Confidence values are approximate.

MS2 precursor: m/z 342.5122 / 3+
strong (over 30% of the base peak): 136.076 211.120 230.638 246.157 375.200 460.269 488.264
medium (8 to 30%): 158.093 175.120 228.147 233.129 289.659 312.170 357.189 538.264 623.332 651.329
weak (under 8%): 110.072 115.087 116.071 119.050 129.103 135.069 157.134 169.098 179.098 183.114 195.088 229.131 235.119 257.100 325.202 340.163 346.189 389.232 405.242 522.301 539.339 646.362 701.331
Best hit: ARPYYEAR
P(correct): 99%
Modified residues: none | From protein: SH3 domain-binding protein 5-like (SH3BP5L, Q7L8J4) | Protein's organism: Homo sapiens | Residues whose order the peaks leave open: A1-R2
Assignments:
- imm Y, 136.076
- b4+, 488.264
- y3+, 375.200
- y2+, 246.157
- a4+, 460.269
- b2-NH3+, 211.120
- y1+, 175.120
- y3-H2O+, 357.189
- y4+, 538.264
- b2+, 228.147
- a5+, 623.332
- y1-NH3+, 158.093
- b5+, 651.329
- y2-NH3+, 229.131
- y5+, 701.331
- y3-H2O++, 179.098
- b3+, 325.202

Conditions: Species sampled: Homo sapiens. Digestion protease: trypsin. Peptide fragmentation: HCD.